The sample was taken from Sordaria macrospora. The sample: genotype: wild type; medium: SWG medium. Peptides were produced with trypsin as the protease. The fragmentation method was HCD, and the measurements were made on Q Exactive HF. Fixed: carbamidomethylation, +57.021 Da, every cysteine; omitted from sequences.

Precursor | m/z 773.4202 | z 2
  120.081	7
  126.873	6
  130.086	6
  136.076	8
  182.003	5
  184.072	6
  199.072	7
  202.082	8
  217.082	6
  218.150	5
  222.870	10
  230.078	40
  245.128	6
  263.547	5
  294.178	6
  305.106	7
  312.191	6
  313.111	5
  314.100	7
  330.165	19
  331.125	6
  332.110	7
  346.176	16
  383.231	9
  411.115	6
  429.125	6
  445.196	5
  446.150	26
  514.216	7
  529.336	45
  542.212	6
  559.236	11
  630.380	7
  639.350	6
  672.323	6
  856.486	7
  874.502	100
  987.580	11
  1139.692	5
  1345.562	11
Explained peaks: y2 +AK (218.150), y5 +PTL (529.336), y6 +T (630.380), y8 +PF (874.502), y9 +L (987.580), b2 +ND (230.078), b3 +T (331.125), b4 +D (446.150), b5 +L (559.236), b6 +L (672.323), y1-NH3 (130.086), y8-H2O (856.486), b3-H2O (313.111), b3-NH3 (314.100), b4-NH3 (429.125), b5-NH3 (542.212), a2 (202.082), DT-H2O internal (199.072), DT internal (217.082), PF internal (245.128), PTL-H2O internal (294.178), PTL internal (312.191), TDL internal (330.165), DTD internal (332.110), PFT internal (346.176), PTLA internal (383.231), DTDL internal (445.196), F immonium (120.081)
Potential peptides:
* NDTDLLPFTPTLAK, strong
Modifications: none; Molecular formula: C70H112N16O23; Calculated mass: 1544.8086 Da; Error: +11.1 ppm; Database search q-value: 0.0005; Protein: SKI2 protein (SMACR_06856, A0A8S8ZM36); Organism: Sordaria macrospora